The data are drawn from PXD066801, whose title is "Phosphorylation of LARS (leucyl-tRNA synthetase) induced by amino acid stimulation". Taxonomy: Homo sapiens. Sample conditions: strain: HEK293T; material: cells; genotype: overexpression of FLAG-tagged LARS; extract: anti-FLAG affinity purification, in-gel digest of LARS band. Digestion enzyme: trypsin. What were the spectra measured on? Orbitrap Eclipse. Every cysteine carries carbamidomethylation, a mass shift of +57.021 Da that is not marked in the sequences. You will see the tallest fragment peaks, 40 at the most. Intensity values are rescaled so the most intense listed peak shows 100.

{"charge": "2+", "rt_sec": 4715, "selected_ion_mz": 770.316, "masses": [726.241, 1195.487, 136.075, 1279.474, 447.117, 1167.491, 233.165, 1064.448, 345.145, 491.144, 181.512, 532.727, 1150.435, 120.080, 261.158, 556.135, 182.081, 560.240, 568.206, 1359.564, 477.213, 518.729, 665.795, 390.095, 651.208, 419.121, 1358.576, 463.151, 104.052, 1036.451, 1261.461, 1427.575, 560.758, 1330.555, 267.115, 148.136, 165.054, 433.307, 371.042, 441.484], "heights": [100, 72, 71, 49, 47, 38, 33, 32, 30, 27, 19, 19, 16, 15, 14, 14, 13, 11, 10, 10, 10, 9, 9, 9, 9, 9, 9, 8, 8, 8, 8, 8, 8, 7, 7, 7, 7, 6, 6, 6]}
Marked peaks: 104.05 immonium M | 120.08 immonium F | 136.08 immonium Y | 182.08 y1 | 233.17 a2 | 261.16 b2 | 345.15 y2 | 532.73 b8^2+ | 1036.45 a8 | 1064.45 b8 | 1150.44 y8 | 1167.49 a9 | 1195.49 b9 | 1261.46 y9-H2O | 1279.47 y9
Candidate sequences:
  LFECDRDQMYY (99%)
PTMs: only the fixed ones | Explained intensity: 53% | Backbone bonds with an ion: 5 of 10 | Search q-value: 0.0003 | Protein match: Leucine-rich PPR motif-containing protein, mitochondrial (LRPPRC, P42704) | Location: 949-959 | Termini: one end was not made by the enzyme | Order not fixed by the main ion series: L1-F2, C4-Q8